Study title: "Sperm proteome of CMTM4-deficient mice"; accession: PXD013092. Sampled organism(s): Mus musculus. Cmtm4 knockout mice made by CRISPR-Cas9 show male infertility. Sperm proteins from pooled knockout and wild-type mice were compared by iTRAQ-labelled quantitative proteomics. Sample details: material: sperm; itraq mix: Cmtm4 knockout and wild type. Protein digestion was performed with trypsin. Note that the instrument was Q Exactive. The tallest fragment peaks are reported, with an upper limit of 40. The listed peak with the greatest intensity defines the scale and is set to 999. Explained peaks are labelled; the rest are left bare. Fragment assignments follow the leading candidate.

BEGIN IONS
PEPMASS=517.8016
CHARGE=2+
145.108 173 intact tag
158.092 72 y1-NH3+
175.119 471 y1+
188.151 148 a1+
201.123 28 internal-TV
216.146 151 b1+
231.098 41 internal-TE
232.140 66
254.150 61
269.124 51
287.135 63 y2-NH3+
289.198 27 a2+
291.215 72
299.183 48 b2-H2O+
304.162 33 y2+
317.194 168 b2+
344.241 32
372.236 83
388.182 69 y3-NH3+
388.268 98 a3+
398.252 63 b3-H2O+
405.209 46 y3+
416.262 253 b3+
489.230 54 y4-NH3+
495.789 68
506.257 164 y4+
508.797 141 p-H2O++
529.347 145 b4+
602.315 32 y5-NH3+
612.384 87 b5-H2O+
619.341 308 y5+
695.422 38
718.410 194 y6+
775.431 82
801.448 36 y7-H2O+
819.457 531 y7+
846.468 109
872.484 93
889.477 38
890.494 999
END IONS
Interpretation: (itraq4)-ATVLTTER - 0.99
PTMs: an iTRAQ 4-plex tag on the N-terminus
Chemical formula: C41[13C]3H79N12[15N]O15
Calculated mass: 1033.5890 Da
Matched intensity: 67%
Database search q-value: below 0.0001
From protein: Pre-mRNA-processing factor 19 (Prpf19, Q99KP6)
Location: 180-187
Protein's organism: Mus musculus
Observed mass: 1033.589 Da